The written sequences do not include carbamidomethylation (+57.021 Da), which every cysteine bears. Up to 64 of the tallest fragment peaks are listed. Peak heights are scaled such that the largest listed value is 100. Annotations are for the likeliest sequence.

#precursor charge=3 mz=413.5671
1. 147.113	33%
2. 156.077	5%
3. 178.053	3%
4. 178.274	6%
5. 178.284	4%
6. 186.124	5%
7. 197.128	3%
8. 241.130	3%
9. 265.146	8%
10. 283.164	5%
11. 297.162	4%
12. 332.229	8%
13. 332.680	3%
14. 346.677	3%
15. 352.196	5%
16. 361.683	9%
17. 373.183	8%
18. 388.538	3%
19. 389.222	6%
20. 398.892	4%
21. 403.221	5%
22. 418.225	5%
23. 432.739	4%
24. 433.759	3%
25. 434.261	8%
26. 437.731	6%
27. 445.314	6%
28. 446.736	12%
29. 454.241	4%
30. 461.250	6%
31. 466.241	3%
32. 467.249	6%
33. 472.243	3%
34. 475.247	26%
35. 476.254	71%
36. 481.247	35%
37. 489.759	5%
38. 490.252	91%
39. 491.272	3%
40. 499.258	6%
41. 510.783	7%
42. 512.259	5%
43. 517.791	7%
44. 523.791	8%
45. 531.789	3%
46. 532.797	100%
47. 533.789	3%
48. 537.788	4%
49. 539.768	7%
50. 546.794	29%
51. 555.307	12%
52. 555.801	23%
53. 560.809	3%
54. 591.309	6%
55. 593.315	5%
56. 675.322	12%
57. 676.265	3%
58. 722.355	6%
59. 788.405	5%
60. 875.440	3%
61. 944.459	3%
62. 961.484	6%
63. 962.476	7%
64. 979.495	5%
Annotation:
147.11  y_1 +K
434.26  y_4 +SSL
433.76  y_7^2+ +RYI
491.27  y_8^2+ +D
373.18  b_3 +TRD
265.15  b_4^2+ +R
346.68  b_5^2+ +Y
403.22  b_6^2+ +I
446.74  b_7^2+ +S
979.50  b_8 +S
490.25  b_8^2+
546.79  b_9^2+ +L
560.81  y_9-NH3^2+
241.13  b_2-NH3
512.26  b_4-NH3
675.32  b_5-NH3
788.41  b_6-NH3
875.44  b_7-NH3
437.73  b_7-H2O^2+
961.48  b_8-H2O
962.48  b_8-NH3
481.25  b_8-H2O^2+
537.79  b_9-H2O^2+
Match: TRDRYISSLK (0.99)
Elemental formula: C53H91N17O17 | Theoretical neutral mass: 1237.6779 Da | Precursor error: +1.3 ppm | Explained intensity: 42% | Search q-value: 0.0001 | Order not fixed by the main ion series: T1-R2

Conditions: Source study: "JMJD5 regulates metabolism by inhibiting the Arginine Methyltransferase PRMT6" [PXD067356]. The study covers Homo sapiens and Mus musculus. Sample conditions: genotype: JMJD5 wild type. Cleavage enzyme: trypsin. The instrument in this experiment was Orbitrap Fusion Lumos; ions were fragmented by HCD.